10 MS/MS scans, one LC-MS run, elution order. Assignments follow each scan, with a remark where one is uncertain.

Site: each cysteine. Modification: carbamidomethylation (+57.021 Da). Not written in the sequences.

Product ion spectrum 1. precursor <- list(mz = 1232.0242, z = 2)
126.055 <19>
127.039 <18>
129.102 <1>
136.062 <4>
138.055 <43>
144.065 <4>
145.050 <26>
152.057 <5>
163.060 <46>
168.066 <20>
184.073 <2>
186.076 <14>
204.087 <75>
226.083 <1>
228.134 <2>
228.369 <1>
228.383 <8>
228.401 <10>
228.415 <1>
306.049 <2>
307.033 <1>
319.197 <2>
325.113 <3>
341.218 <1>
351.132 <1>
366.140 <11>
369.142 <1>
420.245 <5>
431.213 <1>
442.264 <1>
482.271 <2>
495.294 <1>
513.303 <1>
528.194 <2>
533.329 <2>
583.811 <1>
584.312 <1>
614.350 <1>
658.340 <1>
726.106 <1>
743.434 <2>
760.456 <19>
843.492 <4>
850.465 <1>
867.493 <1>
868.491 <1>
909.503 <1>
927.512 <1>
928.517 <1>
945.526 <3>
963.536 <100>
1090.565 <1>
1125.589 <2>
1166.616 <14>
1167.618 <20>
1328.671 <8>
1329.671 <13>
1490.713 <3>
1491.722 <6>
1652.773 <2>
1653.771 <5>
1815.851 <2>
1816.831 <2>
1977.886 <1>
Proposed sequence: LN(HexNAc2Hex8)ITATK (90%)
Formula: C97H167N11O61; Theoretical neutral mass: 2462.0304 Da; Mass error: +1.4 ppm; Backbone bonds with an ion: 5 of 6
Fragment ions: y1-H2O 129.102, HexNAc fragment 138.055, HexNAc fragment 144.065, HexNAc-2H2O 168.066, HexNAc-H2O 186.076, HexNAc 204.087, b2 228.134, y3 319.197, b3 341.218, HexHexNAc 366.140, y4 420.245, b4 442.264, Y1^2+ 482.271, b5-H2O 495.294, b5 513.303, Hex2HexNAc 528.194, y5 533.329, Y2^2+ 583.811, Y2^2+ isotope 584.312, b6 614.350, Y0 760.456, Y1 963.536, Y2 1166.616, Y2 isotope 1167.618, Y3 1328.671, Y3 isotope 1329.671, Y4 1490.713, Y5 1652.773

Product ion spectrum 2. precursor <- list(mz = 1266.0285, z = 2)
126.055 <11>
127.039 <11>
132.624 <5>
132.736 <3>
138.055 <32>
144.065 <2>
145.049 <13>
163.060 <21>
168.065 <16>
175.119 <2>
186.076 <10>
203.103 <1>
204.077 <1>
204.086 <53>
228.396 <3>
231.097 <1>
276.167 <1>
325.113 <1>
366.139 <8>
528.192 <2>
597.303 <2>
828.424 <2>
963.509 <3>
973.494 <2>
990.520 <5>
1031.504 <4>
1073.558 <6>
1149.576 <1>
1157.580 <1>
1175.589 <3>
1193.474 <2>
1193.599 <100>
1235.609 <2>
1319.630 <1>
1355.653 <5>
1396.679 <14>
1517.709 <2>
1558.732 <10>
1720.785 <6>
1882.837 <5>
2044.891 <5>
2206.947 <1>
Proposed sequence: TESALN(HexNAc2Hex7)VTR (90%)
Formula: C98H167N15O61; Theoretical neutral mass: 2530.0427 Da; Mass error: -0.1 ppm; Backbone bonds with an ion: 3 of 8
Fragment ions: HexNAc fragment 138.055, HexNAc fragment 144.065, HexNAc-2H2O 168.065, y1 175.119, HexNAc-H2O 186.076, a2 203.103, HexNAc 204.086, b2 231.097, y2 276.167, HexHexNAc 366.139, Hex2HexNAc 528.192, Y1^2+ 597.303, Y0 990.520, Y1 1193.599, Y2 1396.679, Y3 1558.732, Y4 1720.785, Y5 1882.837

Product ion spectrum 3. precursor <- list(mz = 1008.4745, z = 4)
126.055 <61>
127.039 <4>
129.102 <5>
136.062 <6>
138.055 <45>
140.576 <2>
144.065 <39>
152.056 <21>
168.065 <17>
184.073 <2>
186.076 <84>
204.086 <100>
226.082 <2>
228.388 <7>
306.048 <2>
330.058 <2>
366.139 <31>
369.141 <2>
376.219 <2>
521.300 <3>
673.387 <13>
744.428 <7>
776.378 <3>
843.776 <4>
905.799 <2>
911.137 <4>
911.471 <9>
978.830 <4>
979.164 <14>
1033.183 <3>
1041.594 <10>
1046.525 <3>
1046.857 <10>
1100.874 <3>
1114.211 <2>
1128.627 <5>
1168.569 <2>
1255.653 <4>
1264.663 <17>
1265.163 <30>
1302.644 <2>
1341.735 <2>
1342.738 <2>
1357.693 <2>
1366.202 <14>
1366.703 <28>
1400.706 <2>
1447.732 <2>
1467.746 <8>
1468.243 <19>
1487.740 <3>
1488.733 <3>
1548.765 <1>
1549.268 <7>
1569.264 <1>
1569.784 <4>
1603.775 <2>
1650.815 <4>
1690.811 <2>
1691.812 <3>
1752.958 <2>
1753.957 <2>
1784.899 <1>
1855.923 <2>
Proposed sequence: no reliable match

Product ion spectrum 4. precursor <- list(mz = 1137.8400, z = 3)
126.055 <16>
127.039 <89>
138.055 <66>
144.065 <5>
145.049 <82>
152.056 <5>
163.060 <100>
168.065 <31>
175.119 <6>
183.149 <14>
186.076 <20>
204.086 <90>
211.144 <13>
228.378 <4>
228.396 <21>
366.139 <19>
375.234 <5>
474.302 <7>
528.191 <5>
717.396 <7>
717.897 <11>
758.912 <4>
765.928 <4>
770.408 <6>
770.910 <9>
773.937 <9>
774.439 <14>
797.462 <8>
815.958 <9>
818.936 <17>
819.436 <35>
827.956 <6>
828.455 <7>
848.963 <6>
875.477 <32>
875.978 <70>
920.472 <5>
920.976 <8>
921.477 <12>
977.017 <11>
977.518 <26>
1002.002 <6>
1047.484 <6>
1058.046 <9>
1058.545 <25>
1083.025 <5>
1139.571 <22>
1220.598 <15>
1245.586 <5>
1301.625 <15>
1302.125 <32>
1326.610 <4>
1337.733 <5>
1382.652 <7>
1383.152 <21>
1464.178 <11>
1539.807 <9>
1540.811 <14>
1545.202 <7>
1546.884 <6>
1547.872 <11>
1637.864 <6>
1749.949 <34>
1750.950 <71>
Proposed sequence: IPPQTN(HexNAc2Hex9)VSHVVTVR (90%)
Formula: C138H231N23O75; Theoretical neutral mass: 3410.4969 Da; Mass error: +0.4 ppm; Backbone bonds with an ion: 6 of 13
Fragment ions: HexNAc fragment 138.055, HexNAc fragment 144.065, HexNAc-2H2O 168.065, y1 175.119, a2 183.149, HexNAc-H2O 186.076, HexNAc 204.086, b2 211.144, HexHexNAc 366.139, y3 375.234, y4 474.302, Hex2HexNAc 528.191, y13^2+ 717.396, y13^2+ isotope 717.897, Y0^2+ 773.937, Y0^2+ isotope 774.439, y7 797.462, b8-H2O 819.436, Y1^2+ 875.477, Y2^2+ 977.017, Y3^2+ 1058.046, Y1 1749.949

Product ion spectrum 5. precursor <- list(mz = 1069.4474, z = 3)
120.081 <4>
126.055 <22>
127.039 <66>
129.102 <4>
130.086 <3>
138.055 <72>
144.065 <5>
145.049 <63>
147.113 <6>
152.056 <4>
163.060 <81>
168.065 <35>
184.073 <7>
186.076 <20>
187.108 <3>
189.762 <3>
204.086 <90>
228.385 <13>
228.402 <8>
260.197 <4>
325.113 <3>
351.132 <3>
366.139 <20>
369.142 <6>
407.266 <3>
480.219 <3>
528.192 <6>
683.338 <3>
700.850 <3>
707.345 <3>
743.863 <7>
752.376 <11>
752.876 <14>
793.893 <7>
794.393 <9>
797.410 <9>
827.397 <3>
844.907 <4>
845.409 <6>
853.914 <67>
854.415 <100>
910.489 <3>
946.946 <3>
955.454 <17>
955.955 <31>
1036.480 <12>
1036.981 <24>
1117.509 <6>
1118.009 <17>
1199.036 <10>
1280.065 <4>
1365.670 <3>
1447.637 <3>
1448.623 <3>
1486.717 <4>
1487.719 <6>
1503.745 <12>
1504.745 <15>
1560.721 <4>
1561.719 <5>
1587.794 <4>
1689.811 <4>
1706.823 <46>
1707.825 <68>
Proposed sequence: DVQHN(HexNAc2Hex8)ISSSEFIK (90%)
Formula: C129H208N20O73; Theoretical neutral mass: 3205.3179 Da; Mass error: +0.8 ppm; Backbone bonds with an ion: 6 of 12
Fragment ions: imm F 120.081, y1-H2O 129.102, y1-NH3 130.086, HexNAc fragment 138.055, HexNAc fragment 144.065, y1 147.113, HexNAc-2H2O 168.065, HexNAc-H2O 186.076, a2 187.108, HexNAc 204.086, y2 260.197, HexHexNAc 366.139, y3 407.266, b4 480.219, Hex2HexNAc 528.192, b6 707.345, Y0^2+ 752.376, Y0^2+ isotope 752.876, y7 797.410, Y1^2+ 853.914, Y1^2+ isotope 854.415, y8 910.489, Y2^2+ 955.454, Y2^2+ isotope 955.955, Y3^2+ 1036.480, Y3^2+ isotope 1036.981, Y4^2+ 1117.509, Y0 1503.745, Y0 isotope 1504.745, Y1 1706.823, Y1 isotope 1707.825

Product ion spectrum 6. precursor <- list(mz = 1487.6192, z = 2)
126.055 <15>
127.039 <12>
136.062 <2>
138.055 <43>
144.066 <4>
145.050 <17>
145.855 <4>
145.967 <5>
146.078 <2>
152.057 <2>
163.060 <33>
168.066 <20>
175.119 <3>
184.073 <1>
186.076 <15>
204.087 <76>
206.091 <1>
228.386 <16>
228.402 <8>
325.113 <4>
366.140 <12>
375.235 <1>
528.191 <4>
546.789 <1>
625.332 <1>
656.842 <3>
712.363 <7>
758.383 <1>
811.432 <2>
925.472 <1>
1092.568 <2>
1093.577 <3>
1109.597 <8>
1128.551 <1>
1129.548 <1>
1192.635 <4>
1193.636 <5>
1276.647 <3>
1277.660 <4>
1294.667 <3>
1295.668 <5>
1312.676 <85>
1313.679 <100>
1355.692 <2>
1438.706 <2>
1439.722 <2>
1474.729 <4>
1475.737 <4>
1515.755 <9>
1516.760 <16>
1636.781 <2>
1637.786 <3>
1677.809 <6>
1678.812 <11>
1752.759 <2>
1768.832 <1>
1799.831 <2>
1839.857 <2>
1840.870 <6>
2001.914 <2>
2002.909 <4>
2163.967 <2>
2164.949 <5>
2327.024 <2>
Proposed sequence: AIN(HexNAc2Hex9)VSSYTVR (90%)
Formula: C118H196N16O71; Theoretical neutral mass: 2973.2218 Da; Mass error: +0.7 ppm; Backbone bonds with an ion: 6 of 9
Fragment ions: HexNAc fragment 138.055, HexNAc fragment 144.066, HexNAc-2H2O 168.066, y1 175.119, HexNAc-H2O 186.076, HexNAc 204.087, HexHexNAc 366.140, y3 375.235, Hex2HexNAc 528.191, y5 625.332, Y1^2+ 656.842, y6 712.363, Y2^2+ 758.383, y7 811.432, y8 925.472, Y0 1109.597, Y1 1312.676, Y1 isotope 1313.679, Y2 1515.755, Y2 isotope 1516.760, Y3 1677.809, Y3 isotope 1678.812, Y4 1839.857, Y5 2001.914, Y5 isotope 2002.909

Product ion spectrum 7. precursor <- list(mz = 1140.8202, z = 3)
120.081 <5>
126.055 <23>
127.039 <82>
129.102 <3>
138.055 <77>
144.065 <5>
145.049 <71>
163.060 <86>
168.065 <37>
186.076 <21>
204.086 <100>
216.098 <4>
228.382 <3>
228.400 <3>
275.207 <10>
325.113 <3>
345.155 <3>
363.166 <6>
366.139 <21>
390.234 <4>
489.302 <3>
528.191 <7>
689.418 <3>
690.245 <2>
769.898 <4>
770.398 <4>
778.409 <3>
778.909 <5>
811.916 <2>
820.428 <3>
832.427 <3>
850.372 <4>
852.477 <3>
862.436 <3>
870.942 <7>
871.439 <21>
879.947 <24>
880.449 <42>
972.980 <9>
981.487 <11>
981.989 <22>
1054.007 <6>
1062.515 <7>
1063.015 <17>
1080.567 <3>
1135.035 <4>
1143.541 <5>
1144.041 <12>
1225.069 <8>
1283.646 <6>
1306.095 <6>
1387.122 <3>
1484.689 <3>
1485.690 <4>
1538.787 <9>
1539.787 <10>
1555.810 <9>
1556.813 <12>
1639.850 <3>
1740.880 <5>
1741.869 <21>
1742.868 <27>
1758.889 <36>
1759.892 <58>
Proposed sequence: QSFIGGN(HexNAc2Hex9)YSLVDKK (90%)
Formula: C140H226N20O77; Theoretical neutral mass: 3419.4384 Da; Mass error: +0.1 ppm; Backbone bonds with an ion: 8 of 13
Fragment ions: imm F 120.081, y1-H2O 129.102, HexNAc fragment 138.055, HexNAc fragment 144.065, HexNAc-2H2O 168.065, HexNAc-H2O 186.076, HexNAc 204.086, b2 216.098, y2 275.207, b3-H2O 345.155, b3 363.166, HexHexNAc 366.139, y3 390.234, y4 489.302, Hex2HexNAc 528.191, y6 689.418, Y0^2+ 778.409, Y0^2+ isotope 778.909, b8-NH3 850.372, y7 852.477, Y1^2+ 879.947, Y1^2+ isotope 880.449, Y2^2+ 981.487, Y2^2+ isotope 981.989, Y3^2+ 1062.515, Y3^2+ isotope 1063.015, y10 1080.567, Y4^2+ 1143.541, Y4^2+ isotope 1144.041, Y0 1555.810, Y0 isotope 1556.813, Y1 1758.889, Y1 isotope 1759.892

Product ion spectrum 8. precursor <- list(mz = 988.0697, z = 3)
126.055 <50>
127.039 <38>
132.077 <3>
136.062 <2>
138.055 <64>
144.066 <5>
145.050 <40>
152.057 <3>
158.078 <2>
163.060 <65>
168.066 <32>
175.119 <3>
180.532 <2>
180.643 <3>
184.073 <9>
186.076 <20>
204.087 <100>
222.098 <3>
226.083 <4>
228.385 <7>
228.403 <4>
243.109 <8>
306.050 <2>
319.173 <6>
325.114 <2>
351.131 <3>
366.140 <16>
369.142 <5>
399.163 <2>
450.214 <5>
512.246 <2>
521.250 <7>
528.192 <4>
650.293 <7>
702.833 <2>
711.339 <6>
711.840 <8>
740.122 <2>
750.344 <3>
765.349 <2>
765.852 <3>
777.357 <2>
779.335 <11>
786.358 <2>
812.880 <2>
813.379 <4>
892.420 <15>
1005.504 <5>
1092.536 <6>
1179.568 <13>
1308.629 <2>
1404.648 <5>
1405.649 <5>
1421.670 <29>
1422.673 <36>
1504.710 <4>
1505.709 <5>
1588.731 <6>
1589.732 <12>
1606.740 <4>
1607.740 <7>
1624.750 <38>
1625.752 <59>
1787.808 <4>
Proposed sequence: N(HexNAc2Hex7)QSSILEEAMGSR (90%)
Formula: C114H192N20O68S; Theoretical neutral mass: 2961.1902 Da; Mass error: -1.0 ppm; Backbone bonds with an ion: 10 of 12
Fragment ions: HexNAc fragment 138.055, HexNAc fragment 144.066, HexNAc-2H2O 168.066, y1 175.119, HexNAc-H2O 186.076, HexNAc 204.087, b2-NH3 226.083, b2 243.109, y3 319.173, HexHexNAc 366.140, b4-H2O 399.163, y4 450.214, b5-H2O 512.246, y5 521.250, Hex2HexNAc 528.192, y6 650.293, Y0^2+ 711.339, Y0^2+ isotope 711.840, y7 779.335, Y1^2+ 812.880, Y1^2+ isotope 813.379, y8 892.420, y9 1005.504, y10 1092.536, y11 1179.568, Y0 1421.670, Y0 isotope 1422.673, Y1 1624.750, Y1 isotope 1625.752

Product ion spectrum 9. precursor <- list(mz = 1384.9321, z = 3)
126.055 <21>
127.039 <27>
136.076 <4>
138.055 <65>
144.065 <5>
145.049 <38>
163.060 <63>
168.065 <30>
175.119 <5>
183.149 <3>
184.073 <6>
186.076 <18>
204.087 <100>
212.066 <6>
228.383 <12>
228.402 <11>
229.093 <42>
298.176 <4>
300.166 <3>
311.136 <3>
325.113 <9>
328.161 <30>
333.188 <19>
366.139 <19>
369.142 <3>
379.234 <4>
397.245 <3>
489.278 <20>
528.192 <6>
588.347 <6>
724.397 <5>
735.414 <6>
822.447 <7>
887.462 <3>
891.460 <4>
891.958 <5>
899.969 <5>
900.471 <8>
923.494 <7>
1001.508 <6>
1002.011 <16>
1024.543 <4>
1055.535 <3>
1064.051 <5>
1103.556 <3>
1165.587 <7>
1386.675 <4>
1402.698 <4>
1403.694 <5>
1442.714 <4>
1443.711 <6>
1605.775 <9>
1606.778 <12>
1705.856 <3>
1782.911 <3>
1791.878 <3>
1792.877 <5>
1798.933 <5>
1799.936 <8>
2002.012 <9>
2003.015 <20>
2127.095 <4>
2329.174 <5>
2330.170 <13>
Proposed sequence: no confident match

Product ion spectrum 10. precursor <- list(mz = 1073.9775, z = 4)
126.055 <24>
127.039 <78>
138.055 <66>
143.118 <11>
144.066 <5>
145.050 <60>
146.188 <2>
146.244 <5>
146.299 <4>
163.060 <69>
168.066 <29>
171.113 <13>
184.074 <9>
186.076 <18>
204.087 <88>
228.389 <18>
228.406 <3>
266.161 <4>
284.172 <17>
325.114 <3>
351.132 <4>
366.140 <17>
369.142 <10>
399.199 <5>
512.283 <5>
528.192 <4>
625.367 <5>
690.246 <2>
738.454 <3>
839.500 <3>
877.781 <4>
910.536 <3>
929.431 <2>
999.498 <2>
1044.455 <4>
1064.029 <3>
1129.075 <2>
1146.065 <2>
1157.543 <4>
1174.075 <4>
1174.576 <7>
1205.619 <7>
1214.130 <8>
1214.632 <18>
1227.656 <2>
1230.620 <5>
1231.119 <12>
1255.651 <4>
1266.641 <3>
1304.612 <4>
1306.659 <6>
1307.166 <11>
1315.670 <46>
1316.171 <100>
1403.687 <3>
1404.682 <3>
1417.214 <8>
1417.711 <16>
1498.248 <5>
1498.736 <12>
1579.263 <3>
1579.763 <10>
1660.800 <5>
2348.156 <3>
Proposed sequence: VALGYGACHDLFVN(HexNAc2Hex9)ATLLLDHK at M+1 (90%)
Formula: C180H287N31O86S; Theoretical neutral mass: 4290.8758 Da; Backbone bonds with an ion: 13 of 21
Fragment ions: HexNAc fragment 138.055, a2 143.118, HexNAc fragment 144.066, HexNAc-2H2O 168.066, b2 171.113, HexNAc-H2O 186.076, HexNAc 204.087, y2-H2O 266.161, y2 284.172, HexHexNAc 366.140, y3 399.199, y4 512.283, Hex2HexNAc 528.192, y5 625.367, y6 738.454, y7 839.500, y8 910.536, b9 929.431, b10 1044.455, b20-NH3^2+ 1064.029, y20^2+ 1129.075, b11 1157.543, Y0^2+ 1214.130, Y0^2+ isotope 1214.632, b12 1304.612, Y1^2+ 1315.670, Y1^2+ isotope 1316.171, b13 1403.687, b13 isotope 1404.682, Y2^2+ 1417.214, Y2^2+ isotope 1417.711, Y3^2+ 1498.248, Y4^2+ 1579.263, Y4^2+ isotope 1579.763

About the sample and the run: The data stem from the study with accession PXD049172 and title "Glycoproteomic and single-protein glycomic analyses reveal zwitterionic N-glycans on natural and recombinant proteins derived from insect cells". Organisms in this study: Spodoptera frugiperda and Trichoplusia ni. Sample details: strain: Sf9; material: whole cell lysate; medium: IPL-41 medium without additives; time: 4 days; extract: tryptic glycopeptides, IP-HILIC enriched; fraction: IP-HILIC fraction 37. Digestion: trypsin. The experiment used Orbitrap Exploris 480 as its mass spectrometer.